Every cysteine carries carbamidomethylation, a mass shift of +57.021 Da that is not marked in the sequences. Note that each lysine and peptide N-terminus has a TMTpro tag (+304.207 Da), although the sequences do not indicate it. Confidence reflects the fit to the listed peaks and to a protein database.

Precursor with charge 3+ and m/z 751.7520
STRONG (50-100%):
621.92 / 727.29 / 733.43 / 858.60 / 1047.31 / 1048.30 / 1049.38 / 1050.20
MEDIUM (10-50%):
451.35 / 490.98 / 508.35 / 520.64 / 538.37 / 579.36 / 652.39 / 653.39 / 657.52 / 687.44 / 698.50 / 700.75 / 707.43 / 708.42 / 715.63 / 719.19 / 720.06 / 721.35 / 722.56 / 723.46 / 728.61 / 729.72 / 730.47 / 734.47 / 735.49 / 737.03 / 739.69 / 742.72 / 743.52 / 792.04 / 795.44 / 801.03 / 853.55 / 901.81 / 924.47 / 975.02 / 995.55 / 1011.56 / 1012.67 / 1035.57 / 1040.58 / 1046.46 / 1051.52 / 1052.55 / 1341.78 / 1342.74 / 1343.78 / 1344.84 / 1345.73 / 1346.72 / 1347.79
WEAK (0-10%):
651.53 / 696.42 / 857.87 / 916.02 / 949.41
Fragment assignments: 451.35 y1 +K; 538.37 y2 +S; 653.39 y3 +D; 853.55 y5 +SL; 1011.56 y7 +AS; 715.63 y11^2+; 1040.58 b4; 621.92 b6^2+ +SD; 657.52 b7^2+ +A; 700.75 b8^2+ +S; 801.03 b10^2+ +SL; 858.60 b11^2+ +D; 792.04 b10-H2O^2+; 1012.67 a4
Proposed peptide: SKSESDASSLDSK
Probability correct: 0.99
Mods: only the fixed ones; Elemental formula: C76[13C]21H164N18[15N]6O35; Theoretical neutral mass: 2252.2318 Da; Order not shown by the fragments: S1-K2, S3-E4, S5-D6, S9-L10

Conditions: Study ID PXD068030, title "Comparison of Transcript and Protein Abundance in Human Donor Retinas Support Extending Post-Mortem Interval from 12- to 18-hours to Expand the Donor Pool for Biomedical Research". The sample was taken from Homo sapiens. Digestion: trypsin. Instrument = Orbitrap Eclipse; fragmentation = CID. Low-resolution MS/MS; allow 0.5 m/z on fragment masses.